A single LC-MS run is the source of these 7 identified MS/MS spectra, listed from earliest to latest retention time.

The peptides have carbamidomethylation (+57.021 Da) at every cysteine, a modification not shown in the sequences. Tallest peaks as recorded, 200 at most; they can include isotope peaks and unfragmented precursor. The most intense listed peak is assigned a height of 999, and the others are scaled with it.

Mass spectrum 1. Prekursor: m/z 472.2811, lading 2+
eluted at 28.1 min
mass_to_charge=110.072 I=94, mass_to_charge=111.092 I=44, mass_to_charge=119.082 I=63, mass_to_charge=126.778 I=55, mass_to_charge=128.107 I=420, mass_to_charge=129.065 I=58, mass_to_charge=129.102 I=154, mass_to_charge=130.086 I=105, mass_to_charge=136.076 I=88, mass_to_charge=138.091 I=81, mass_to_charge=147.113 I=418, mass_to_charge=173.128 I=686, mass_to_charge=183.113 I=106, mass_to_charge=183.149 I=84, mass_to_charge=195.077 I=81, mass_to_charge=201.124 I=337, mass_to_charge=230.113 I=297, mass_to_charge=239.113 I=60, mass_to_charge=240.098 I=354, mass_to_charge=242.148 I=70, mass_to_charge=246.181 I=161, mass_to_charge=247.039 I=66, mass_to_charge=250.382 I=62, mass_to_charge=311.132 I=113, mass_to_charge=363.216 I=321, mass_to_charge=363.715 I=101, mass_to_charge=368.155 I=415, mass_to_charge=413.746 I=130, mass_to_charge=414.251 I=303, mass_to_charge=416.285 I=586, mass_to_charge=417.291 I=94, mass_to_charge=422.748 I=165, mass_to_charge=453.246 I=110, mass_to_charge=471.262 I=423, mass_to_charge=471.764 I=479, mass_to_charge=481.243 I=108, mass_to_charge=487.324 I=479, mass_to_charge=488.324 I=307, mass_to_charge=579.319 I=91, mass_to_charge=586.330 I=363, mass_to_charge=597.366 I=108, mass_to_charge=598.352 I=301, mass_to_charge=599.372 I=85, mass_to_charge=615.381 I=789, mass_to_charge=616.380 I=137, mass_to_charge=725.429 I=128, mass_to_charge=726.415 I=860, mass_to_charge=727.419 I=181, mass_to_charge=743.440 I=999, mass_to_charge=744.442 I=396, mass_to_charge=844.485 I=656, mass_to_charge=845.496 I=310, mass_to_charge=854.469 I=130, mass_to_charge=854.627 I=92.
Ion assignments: int. AG = 129.065 | y1-18 = 129.102 | y1-17 = 130.086 | y1 = 147.113 | a2 = 173.128 | b2-18 = 183.113 | b2 = 201.124 | int. TQ = 230.113 | int. AGL = 242.148 | y2 = 246.181 | y8-18(2+) = 413.746 | y4 = 416.285 | y4 M+1 = 417.291 | y8(2+) = 422.748 | y5 = 487.324 | y5 M+1 = 488.324 | y6-17 = 598.352 | y6 = 615.381 | y6 M+1 = 616.380 | y7-17 = 726.415 | y7-17 M+1 = 727.419 | y7 = 743.440 | y7 M+1 = 744.442 | y8 = 844.485 | y8 M+1 = 845.496
Possible identities:
* VTQQAGLVK (prob. 0.99)
Theoretical neutral mass: 942.5498 Da
Matched intensity: 64%
Species: Homo sapiens

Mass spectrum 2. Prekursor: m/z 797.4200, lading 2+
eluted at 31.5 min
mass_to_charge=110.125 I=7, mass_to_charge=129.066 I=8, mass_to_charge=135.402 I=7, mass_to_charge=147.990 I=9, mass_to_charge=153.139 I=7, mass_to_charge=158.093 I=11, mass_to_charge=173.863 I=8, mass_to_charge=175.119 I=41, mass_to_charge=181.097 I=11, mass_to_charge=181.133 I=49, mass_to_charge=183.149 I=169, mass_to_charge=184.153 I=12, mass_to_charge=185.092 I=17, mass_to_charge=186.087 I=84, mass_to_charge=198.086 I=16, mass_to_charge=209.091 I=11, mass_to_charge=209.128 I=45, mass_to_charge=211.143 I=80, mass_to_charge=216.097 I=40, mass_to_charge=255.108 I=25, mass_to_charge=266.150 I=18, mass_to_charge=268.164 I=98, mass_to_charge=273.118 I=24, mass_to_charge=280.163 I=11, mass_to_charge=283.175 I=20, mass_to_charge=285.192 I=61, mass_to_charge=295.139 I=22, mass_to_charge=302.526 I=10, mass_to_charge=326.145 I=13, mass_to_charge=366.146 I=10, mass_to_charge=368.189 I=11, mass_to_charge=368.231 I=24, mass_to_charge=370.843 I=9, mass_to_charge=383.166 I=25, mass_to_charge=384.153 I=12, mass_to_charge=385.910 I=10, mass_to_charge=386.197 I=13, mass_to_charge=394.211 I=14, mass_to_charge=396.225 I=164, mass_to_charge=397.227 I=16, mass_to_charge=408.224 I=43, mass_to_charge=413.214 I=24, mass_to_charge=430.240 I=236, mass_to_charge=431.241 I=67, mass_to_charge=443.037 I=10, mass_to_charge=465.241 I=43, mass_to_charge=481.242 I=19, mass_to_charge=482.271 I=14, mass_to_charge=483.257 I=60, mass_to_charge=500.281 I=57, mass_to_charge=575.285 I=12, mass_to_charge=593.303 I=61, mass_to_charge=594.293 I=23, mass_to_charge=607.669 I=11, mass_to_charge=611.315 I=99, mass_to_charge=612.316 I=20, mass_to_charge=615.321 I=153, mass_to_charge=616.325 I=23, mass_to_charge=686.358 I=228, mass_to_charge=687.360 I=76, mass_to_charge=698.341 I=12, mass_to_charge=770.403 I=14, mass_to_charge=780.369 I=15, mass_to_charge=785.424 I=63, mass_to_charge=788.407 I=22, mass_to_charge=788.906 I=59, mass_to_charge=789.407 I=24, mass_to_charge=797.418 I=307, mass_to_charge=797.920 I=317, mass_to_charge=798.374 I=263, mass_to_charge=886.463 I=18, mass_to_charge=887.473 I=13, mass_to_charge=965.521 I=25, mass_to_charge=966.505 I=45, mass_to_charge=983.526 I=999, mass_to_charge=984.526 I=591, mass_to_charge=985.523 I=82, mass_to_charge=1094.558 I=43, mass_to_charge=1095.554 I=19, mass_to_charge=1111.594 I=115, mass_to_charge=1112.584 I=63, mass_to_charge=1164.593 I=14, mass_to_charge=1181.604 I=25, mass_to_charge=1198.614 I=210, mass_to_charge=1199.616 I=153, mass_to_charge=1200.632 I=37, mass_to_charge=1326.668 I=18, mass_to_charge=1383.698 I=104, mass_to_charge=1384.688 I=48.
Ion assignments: int. AG = 129.066 | y1-17 = 158.093 | y1 = 175.119 | a2 = 183.149 | a2 M+1 = 184.153 | int. PS = 185.092 | int. GQ = 186.087 | int. QS-18 = 198.086 | b2 = 211.143 | int. QS = 216.097 | int. GQS-18 = 255.108 | b3 = 268.164 | int. GQS = 273.118 | a4 = 368.231 | b4 = 396.225 | b4 M+1 = 397.227 | y4-17 = 413.214 | y4 = 430.240 | y4 M+1 = 431.241 | b5-18 = 465.241 | b5 = 483.257 | b6-18 = 593.303 | b6-17 = 594.293 | b6 = 611.315 | b6 M+1 = 612.316 | y6 = 615.321 | y6 M+1 = 616.325 | y7 = 686.358 | y7 M+1 = 687.360 | y8 = 785.424 | prec-18(2+) = 788.407 | prec-17(2+) = 788.906 | prec-17(2+) M+1 = 789.407 | prec(2+) = 797.418 | prec(2+) M+1 = 797.920 | y9 = 886.463 | y9 M+1 = 887.473 | y10-18 = 965.521 | y10-17 = 966.505 | y10 = 983.526 | y10 M+1 = 984.526 | y10 M+2 = 985.523 | y11-17 = 1094.558 | y11-17 M+1 = 1095.554 | y11 = 1111.594 | b12 = 1164.593 | y12-17 = 1181.604 | y12 = 1198.614 | y12 M+1 = 1199.616 | y13 = 1326.668 | y14 = 1383.698
Possible identities:
* PLGQSQPTVAGQPSAR (prob. 0.99)
Theoretical neutral mass: 1592.8271 Da
Matched intensity: 83%
Species: Homo sapiens

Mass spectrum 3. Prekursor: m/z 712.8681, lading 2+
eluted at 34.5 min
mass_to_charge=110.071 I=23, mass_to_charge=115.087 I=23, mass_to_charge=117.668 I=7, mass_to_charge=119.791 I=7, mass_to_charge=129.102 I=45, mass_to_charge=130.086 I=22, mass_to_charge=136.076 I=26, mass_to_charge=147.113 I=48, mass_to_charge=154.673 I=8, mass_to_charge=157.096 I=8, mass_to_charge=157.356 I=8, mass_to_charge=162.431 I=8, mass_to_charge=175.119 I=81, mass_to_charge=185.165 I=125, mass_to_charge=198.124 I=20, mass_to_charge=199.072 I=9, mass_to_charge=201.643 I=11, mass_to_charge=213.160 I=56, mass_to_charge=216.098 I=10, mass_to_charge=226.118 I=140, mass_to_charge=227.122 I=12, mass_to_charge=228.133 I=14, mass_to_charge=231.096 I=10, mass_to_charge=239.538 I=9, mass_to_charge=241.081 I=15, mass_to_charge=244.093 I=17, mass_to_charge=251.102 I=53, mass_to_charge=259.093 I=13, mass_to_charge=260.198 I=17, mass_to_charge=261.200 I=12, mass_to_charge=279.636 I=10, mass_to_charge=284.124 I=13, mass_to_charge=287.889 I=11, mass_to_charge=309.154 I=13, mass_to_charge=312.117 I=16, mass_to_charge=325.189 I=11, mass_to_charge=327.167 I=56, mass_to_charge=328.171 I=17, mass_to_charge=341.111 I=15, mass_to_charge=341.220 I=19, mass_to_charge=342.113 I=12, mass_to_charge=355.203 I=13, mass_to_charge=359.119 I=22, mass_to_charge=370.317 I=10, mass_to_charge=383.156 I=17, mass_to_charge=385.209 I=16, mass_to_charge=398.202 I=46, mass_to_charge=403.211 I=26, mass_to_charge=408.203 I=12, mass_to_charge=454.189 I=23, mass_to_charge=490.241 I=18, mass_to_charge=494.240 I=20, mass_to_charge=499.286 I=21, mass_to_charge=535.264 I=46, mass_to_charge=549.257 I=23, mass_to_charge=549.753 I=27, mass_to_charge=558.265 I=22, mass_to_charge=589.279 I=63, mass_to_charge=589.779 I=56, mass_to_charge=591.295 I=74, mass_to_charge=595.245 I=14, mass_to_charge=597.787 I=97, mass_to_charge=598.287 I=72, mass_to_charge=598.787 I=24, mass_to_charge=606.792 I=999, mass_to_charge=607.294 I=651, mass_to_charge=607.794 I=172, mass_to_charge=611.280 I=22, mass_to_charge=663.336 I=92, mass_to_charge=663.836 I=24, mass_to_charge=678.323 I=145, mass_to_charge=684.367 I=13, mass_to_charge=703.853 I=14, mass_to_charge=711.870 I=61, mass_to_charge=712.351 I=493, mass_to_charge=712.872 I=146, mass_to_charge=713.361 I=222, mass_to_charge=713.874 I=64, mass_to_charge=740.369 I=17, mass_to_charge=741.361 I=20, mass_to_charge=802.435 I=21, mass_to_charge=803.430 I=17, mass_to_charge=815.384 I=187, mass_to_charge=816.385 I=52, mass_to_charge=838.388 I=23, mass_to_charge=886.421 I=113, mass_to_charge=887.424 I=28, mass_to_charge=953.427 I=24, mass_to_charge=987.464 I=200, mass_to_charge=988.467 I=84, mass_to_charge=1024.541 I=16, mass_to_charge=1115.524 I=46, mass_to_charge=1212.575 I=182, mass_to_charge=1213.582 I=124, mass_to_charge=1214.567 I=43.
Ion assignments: imm(H) = 110.071 | y1 = 175.119 | a2 = 185.165 | int. PQ-28 = 198.124 | b2 = 213.160 | int. PQ = 226.118 | int. PQ M+1 = 227.122 | int. PQT-18 = 309.154 | int. PQT = 327.167 | int. PQT M+1 = 328.171 | int. PQTA = 398.202 | y3 = 403.211 | y4 = 490.241 | y9(2+) = 494.240 | int. PQTAH = 535.264 | y10-18(2+) = 549.257 | y10-17(2+) = 549.753 | y10(2+) = 558.265 | y5 = 591.295 | y11-18(2+) = 597.787 | y11-18(2+) M+1 = 598.287 | y11-18(2+) M+2 = 598.787 | y11(2+) = 606.792 | y11(2+) M+1 = 607.294 | y11(2+) M+2 = 607.794 | y12(2+) = 663.336 | y12(2+) M+1 = 663.836 | y6 = 678.323 | prec-18(2+) = 703.853 | prec(2+) = 712.872 | y7 = 815.384 | y7 M+1 = 816.385 | y8 = 886.421 | y8 M+1 = 887.424 | y9 = 987.464 | y9 M+1 = 988.467 | y10 = 1115.524 | y11 = 1212.575 | y11 M+1 = 1213.582
Possible identities:
* VLPQTAHSTSPMR (prob. 0.99)
Theoretical neutral mass: 1423.7242 Da
Matched intensity: 70%
Species: Homo sapiens

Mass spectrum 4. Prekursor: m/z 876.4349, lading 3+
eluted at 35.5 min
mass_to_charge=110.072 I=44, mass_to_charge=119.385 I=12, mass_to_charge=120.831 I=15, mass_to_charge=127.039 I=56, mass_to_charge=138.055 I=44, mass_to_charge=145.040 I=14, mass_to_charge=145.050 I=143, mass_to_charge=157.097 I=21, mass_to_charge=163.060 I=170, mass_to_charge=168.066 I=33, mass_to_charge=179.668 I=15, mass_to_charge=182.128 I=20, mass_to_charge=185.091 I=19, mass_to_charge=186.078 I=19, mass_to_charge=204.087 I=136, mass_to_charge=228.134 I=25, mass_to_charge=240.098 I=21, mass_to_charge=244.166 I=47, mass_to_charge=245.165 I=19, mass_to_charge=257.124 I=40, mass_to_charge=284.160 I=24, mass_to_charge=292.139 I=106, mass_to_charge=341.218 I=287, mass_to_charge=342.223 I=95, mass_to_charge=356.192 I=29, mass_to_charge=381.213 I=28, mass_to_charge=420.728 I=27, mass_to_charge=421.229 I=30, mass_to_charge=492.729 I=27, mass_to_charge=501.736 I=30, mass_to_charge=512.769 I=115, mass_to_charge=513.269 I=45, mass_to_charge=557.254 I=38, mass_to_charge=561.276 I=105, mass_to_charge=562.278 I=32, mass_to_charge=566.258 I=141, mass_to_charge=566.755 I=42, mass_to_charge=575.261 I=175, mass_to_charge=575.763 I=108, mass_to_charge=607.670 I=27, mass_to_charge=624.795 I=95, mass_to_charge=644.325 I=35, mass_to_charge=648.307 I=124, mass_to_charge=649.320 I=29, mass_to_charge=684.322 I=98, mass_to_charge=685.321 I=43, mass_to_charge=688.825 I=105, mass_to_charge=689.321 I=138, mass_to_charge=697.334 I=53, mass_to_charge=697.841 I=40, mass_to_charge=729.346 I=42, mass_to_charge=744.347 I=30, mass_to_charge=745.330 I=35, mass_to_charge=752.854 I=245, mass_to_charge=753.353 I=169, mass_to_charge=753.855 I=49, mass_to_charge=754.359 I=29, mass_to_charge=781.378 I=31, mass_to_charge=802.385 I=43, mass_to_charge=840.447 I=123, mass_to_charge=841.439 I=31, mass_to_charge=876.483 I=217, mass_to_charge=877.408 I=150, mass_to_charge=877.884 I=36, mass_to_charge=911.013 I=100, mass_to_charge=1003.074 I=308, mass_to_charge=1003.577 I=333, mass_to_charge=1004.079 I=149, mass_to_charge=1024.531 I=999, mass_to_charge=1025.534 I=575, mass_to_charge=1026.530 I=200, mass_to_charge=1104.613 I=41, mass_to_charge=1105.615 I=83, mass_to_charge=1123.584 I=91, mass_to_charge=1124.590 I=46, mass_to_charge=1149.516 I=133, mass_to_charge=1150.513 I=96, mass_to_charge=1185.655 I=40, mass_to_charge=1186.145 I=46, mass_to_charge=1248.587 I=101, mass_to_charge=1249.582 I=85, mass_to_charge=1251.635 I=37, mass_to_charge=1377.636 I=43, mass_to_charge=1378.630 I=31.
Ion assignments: imm(H) = 110.072 | int. SP-28 = 157.097 | int. SP = 185.091 | int. VQ = 228.134 | y2 = 244.166 | int. QQ = 257.124 | int. VPS = 284.160 | b3 = 292.139 | y3 = 341.218 | y3 M+1 = 342.223 | int. VQQ = 356.192 | int. VPSP = 381.213 | y8(2+) = 420.728 | b11-18(2+) = 501.736 | y10(2+) = 512.769 | y10(2+) M+1 = 513.269 | b6 = 561.276 | b6 M+1 = 562.278 | b12-18(2+) = 566.258 | b12-18(2+) M+1 = 566.755 | b12(2+) = 575.261 | b12(2+) M+1 = 575.763 | b13(2+) = 624.795 | y6 = 644.325 | b7 = 648.307 | b14(2+) = 688.825 | b14(2+) M+1 = 689.321 | b15-17(2+) = 744.347 | b15(2+) = 752.854 | b15(2+) M+1 = 753.353 | b15(2+) M+2 = 753.855 | b15(2+) M+3 = 754.359 | b16(2+) = 802.385 | y8 = 840.447 | y10 = 1024.531 | y10 M+1 = 1025.534 | y10 M+2 = 1026.530 | b12 = 1149.516 | b12 M+1 = 1150.513 | b13 = 1248.587 | b13 M+1 = 1249.582
Possible identities:
* PGHPTASPTSSEVQQVPSPVSSEPPK (prob. 0.90)
Theoretical neutral mass: 2626.2875 Da
Matched intensity: 62%
Species: Homo sapiens

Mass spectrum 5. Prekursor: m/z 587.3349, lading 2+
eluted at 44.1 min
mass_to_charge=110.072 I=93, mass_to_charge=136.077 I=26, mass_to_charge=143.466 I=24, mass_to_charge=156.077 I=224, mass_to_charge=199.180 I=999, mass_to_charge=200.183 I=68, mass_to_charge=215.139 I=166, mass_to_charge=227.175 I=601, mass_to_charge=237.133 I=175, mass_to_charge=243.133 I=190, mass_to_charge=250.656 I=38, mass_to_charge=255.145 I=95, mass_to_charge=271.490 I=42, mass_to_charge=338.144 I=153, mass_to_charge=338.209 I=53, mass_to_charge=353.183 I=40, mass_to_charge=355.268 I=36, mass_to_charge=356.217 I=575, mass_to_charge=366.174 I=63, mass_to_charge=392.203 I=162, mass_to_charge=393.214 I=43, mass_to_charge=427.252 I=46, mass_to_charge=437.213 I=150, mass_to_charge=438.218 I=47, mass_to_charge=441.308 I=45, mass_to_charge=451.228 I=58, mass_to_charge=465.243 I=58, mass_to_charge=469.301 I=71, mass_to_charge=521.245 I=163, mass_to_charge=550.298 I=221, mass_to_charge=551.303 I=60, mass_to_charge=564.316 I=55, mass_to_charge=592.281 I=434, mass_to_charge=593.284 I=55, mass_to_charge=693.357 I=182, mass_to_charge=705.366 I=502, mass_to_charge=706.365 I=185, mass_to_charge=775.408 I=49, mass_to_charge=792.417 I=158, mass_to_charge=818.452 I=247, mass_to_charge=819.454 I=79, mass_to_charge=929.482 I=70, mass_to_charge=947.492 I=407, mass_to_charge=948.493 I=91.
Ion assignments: imm(H) = 110.072 | y1 = 156.077 | a2 = 199.180 | a2 M+1 = 200.183 | int. LE-28 = 215.139 | b2 = 227.175 | y2-18 = 237.133 | int. LE = 243.133 | y2 = 255.145 | int. AEH = 338.144 | b3-18 = 338.209 | y6(2+) = 353.183 | b3 = 356.217 | int. EHV = 366.174 | y3 = 392.203 | int. EILA = 427.252 | int. AEHV = 437.213 | int. AEHV M+1 = 438.218 | a4 = 441.308 | int. LAEH = 451.228 | y8-18(2+) = 465.243 | b4 = 469.301 | y4 = 521.245 | y5 = 592.281 | y5 M+1 = 593.284 | y6 = 705.366 | y6 M+1 = 706.365 | y7 = 818.452 | y7 M+1 = 819.454 | y8-18 = 929.482 | y8 = 947.492 | y8 M+1 = 948.493
Possible identities:
* LLEILAEHVH (prob. 0.99)
Theoretical neutral mass: 1172.6554 Da
Matched intensity: 87%
Species: Homo sapiens

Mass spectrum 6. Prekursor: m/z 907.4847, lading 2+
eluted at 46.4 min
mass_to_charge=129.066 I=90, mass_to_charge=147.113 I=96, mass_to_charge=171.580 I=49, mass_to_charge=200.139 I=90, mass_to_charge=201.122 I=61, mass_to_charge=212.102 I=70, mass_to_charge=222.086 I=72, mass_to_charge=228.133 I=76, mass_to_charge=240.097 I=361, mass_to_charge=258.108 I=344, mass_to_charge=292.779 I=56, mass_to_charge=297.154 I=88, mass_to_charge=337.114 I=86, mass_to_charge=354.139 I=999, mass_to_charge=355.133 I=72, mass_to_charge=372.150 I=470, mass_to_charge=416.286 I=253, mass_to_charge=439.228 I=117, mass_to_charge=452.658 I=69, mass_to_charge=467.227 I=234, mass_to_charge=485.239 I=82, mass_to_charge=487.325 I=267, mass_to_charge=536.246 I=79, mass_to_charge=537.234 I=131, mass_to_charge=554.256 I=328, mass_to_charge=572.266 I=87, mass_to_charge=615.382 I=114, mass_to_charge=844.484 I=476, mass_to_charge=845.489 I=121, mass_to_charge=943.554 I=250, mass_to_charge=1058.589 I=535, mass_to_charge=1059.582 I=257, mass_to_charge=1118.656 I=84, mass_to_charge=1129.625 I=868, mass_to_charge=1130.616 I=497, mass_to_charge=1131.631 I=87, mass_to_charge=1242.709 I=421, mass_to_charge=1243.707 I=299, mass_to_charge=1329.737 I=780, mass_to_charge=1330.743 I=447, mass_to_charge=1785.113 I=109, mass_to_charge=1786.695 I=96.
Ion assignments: int. AG = 129.066 | y1 = 147.113 | int. NL-28 = 200.139 | int. LS = 201.122 | int. NL = 228.133 | b2-18 = 240.097 | b2 = 258.108 | b3-18 = 354.139 | b3 = 372.150 | y4 = 416.286 | b4-18 = 467.227 | b4 = 485.239 | y5 = 487.325 | b5-18 = 554.256 | b5 = 572.266 | y6 = 615.382 | y8 = 844.484 | y8 M+1 = 845.489 | y9 = 943.554 | y10 = 1058.589 | y11 = 1129.625 | y12 = 1242.709 | y12 M+1 = 1243.707 | y13 = 1329.737 | y13 M+1 = 1330.743
Possible identities:
* EQNLSLADVTQQAGLVK (prob. 0.99)
Theoretical neutral mass: 1812.9581 Da
Matched intensity: 80%
Species: Homo sapiens

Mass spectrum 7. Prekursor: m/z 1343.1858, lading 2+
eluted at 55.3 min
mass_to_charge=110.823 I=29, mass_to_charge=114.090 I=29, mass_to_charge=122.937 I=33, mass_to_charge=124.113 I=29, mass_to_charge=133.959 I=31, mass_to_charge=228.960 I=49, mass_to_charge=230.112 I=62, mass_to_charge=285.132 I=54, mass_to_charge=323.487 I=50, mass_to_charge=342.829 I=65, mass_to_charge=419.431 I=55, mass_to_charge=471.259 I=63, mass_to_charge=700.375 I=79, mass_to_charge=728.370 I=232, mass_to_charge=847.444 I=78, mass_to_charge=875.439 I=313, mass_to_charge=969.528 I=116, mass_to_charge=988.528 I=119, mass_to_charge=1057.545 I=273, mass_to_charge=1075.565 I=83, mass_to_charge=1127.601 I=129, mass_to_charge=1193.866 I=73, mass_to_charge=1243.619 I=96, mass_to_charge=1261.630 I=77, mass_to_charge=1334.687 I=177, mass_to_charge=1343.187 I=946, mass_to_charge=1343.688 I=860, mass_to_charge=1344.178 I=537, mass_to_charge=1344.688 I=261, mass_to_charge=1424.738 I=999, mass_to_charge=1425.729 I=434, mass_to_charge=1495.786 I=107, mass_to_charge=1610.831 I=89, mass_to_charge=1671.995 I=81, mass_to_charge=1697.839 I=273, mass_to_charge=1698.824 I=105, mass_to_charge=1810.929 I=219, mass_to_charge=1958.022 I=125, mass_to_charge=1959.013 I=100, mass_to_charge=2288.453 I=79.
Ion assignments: int. TQ = 230.112 | int. FH = 285.132 | a6 = 700.375 | b6 = 728.370 | a7 = 847.444 | b7 = 875.439 | y9 = 969.528 | b8 = 988.528 | b9-18 = 1057.545 | b9 = 1075.565 | y11 = 1127.601 | b10-18 = 1243.619 | b10 = 1261.630 | prec-17(2+) = 1334.687 | prec(2+) = 1343.187 | prec(2+) M+1 = 1343.688 | prec(2+) M+2 = 1344.178 | prec(2+) M+3 = 1344.688 | y14 = 1424.738 | y14 M+1 = 1425.729 | y15 = 1610.831 | y16 = 1697.839 | y17 = 1810.929 | y18 = 1958.022 | y18 M+1 = 1959.013
Possible identities:
* TLTQFHFLSWPAEGTPASTRPLLD (prob. 0.90)
Theoretical neutral mass: 2684.3599 Da
Matched intensity: 88%
Species: Homo sapiens

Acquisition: Source species: Homo sapiens. Fragmentation used: HCD.